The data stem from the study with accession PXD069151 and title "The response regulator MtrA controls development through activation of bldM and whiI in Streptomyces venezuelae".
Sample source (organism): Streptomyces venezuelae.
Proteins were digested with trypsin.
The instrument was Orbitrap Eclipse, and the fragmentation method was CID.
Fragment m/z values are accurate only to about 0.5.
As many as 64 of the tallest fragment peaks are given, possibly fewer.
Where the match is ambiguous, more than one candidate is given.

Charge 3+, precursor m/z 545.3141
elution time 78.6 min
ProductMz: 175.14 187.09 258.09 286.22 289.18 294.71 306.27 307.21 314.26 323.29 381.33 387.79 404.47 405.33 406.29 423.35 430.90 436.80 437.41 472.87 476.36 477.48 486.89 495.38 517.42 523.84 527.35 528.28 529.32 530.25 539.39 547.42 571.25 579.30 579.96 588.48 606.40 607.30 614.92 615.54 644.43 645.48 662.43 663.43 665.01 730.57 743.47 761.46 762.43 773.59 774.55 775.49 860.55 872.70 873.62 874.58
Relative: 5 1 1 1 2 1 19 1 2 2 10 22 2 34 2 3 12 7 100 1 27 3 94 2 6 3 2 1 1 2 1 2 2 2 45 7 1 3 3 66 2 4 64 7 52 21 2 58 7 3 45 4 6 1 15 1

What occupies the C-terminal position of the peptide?
Arginine, R.

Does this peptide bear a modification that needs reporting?
Yes. Present: a TMTpro tag on the N-terminus.

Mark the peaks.
437.41 is b6(2+), 486.89 is b7(2+), 615.54 is b10(2+), 662.43 is y6, 761.46 is y7, 665.01 is b11(2+), 774.55 is b5, 579.96 is b9(2+), 405.33 is y3, 476.36 is y4, 387.79 is b5(2+), 730.57 is b12(2+), 306.27 is y2, 873.62 is b6, 430.90 is y8(2+), 381.33 is y7(2+), 588.48 is b3, 762.43 is y7 13C, 663.43 is y6 13C, 517.42 is b2, 860.55 is y8, 175.14 is y1, 775.49 is b5 13C, 645.48 is b4, 523.84 is y10(2+), 477.48 is y4 13C, 743.47 is y7-H2O, 404.47 is b1, 406.29 is y3 13C, 874.58 is b6 13C

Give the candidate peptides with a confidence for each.
[TMTpro]-VIAGEVVDAAVMR [0.99]